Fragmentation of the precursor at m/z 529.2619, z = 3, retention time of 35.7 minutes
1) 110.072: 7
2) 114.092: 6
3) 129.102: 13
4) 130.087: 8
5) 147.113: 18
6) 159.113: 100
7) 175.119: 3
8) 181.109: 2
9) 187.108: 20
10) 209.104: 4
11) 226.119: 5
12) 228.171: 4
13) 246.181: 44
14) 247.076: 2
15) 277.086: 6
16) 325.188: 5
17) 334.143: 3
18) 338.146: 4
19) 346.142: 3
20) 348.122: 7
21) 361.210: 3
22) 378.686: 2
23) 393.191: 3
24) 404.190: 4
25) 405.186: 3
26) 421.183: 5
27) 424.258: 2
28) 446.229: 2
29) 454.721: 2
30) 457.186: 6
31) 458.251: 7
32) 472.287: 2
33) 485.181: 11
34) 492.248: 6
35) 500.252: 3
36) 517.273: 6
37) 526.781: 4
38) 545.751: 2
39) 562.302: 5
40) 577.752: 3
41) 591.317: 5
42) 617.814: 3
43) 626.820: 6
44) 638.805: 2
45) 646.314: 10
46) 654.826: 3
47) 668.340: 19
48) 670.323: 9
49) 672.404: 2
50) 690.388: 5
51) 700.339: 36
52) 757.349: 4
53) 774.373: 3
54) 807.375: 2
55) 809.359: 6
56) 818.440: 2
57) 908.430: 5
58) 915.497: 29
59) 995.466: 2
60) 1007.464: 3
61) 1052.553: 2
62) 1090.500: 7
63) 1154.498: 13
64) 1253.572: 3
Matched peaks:
mz,ion
147.113,y1 +K
246.181,y2 +V
361.210,y3 +D
181.109,y3++
492.248,y4 +M
591.317,y5 +V
690.388,y6 +V
818.440,y7 +Q
915.497,y8 +P
458.251,y8++
1052.553,y9 +H
526.781,y9++
562.302,y10++ +A
626.820,y11++ +E
700.339,y12++ +M[Oxidation]
500.252,y13+++ +V
187.108,b2 +SV
334.143,b3 +M[Oxidation]
995.466,b9
129.102,y1-H2O
130.087,y1-NH3
228.171,y2-H2O
617.814,y11-H2O++
668.340,y12-CH4SO++
159.113,a2
209.104,internal AH
226.119,internal PQ
247.076,internal MD
277.086,internal M[Oxidation]E
325.188,internal PQV
338.146,internal EAH
346.142,internal VMD
348.122,internal M[Oxidation]EA
424.258,internal PQVV
485.181,internal M[Oxidation]EAH
670.323,internal PQVVMD
110.072,immonium H
Sequence: SVM[Oxidation]EAHPQVVMDVK
Confidence: 99%
Calculated mass: 1584.7640 Da | Precursor mass error: -0.1 ppm | Matched intensity: 79% | Source protein: Glutamyl-tRNA(Gln) amidotransferase subunit B, mitochondrial (GATB, O75879) | Residues: 507-520 | Taxon: Homo sapiens | Precursor neutral mass: 1584.764 Da | Stretches of unproven order: none

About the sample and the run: organism=Homo sapiens. Fragmentation | HCD.